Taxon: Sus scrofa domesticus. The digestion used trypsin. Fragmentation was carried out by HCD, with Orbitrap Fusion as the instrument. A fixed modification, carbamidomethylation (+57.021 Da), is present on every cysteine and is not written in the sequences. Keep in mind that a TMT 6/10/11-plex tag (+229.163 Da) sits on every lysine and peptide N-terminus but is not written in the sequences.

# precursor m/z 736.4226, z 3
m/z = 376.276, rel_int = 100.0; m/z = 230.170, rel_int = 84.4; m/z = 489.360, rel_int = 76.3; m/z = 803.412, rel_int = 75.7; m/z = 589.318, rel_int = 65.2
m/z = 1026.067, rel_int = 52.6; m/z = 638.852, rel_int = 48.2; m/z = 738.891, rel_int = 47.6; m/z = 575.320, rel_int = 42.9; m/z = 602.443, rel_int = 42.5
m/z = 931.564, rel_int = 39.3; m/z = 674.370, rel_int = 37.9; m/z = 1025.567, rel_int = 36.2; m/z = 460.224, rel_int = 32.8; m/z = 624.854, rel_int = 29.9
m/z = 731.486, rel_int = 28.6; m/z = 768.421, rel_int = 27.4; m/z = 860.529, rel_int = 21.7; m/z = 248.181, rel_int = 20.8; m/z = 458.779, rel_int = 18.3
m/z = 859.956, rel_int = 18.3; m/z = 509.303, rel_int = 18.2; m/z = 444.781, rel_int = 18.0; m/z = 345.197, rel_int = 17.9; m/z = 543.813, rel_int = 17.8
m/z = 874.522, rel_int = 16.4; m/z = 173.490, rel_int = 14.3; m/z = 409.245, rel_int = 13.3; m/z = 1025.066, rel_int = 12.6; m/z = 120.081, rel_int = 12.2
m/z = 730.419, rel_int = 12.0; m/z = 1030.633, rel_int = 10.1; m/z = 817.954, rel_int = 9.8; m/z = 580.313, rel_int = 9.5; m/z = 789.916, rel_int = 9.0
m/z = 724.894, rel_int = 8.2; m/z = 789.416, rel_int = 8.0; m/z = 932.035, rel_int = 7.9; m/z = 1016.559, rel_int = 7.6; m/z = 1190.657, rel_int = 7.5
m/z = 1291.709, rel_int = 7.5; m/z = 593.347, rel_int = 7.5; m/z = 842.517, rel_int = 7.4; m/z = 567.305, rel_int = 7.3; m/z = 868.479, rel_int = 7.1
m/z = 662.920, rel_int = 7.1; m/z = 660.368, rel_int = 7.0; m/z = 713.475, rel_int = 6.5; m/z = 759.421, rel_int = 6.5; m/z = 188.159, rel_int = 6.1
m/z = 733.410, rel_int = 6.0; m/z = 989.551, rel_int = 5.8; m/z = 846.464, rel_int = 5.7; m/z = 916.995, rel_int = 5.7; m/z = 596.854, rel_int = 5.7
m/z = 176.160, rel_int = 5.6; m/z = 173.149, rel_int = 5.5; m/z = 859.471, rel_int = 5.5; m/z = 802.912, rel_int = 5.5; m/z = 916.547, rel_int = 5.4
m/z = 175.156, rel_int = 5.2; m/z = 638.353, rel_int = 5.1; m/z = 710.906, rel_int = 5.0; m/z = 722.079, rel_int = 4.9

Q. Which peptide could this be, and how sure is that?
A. DDKVTCVAEELLK
Certainty: near certain, 99%

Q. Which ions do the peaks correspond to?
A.
* 230.17 = tag ion
* 345.20 = b1
* 376.28 = y1
* 409.25 = b3^2
* 458.78 = b4^2
* 460.22 = b2
* 489.36 = y2
* 509.30 = b5^2
* 580.31 = b6-H2O^2
* 589.32 = b6^2
* 602.44 = y3
* 638.85 = b7^2
* 674.37 = b8^2
* 713.48 = y4-H2O
* 730.42 = p-H2O^3
* 731.49 = y4
* 738.89 = b9^2
* 803.41 = b10^2
* 842.52 = y5-H2O
* 859.96 = b11^2
* 860.53 = y5
* 874.52 = y11^2
* 916.55 = b4
* 931.56 = y6
* 932.04 = y12^2
* 1030.63 = y7
* 1190.66 = y8
* 1291.71 = y9

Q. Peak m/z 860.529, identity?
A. At m/z 860.529: y5, corresponding to the last 5 residues (EELLK), charge 1+.